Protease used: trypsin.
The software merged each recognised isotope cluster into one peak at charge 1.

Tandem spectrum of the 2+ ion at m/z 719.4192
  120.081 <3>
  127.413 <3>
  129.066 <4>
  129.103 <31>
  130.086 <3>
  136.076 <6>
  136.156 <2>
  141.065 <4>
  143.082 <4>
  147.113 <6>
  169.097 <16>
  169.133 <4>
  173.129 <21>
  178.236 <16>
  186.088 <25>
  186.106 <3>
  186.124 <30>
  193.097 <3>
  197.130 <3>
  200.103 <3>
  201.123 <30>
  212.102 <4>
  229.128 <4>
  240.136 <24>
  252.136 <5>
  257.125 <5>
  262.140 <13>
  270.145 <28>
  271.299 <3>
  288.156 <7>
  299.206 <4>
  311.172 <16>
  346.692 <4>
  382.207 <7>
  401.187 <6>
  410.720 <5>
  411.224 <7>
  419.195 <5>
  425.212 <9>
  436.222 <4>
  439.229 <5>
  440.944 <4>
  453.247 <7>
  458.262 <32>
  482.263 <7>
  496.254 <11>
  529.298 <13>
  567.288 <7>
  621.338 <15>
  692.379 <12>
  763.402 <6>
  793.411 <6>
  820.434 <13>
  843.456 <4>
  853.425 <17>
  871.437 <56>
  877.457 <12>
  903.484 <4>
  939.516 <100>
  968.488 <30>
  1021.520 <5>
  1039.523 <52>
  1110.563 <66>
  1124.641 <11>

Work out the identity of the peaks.
147.113 -> y1 +K; 262.140 -> y2 +D; 458.262 -> y4 +PV; 529.298 -> y5 +A; 939.516 -> y9; 1124.641 -> y11 +GK; 201.123 -> b2 +SL; 129.103 -> y1-18; 130.086 -> y1-17; 173.129 -> a2; 299.206 -> LGK internal; 411.224 -> PALE internal; 482.263 -> PALEA internal

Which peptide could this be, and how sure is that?
1. SLLGKPALEAPVDK 0.99

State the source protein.
Protein windpipe (LOC113496895, A0A7E5VUR2, Trichoplusia ni), residues 504 to 517.

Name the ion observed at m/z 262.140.
The identity of the m/z 262.140 peak is y2: the last 2 residues (DK), charge 1+.

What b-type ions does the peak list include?
b2.

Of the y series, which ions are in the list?
y1, y2, y4, y5, y9 and y11.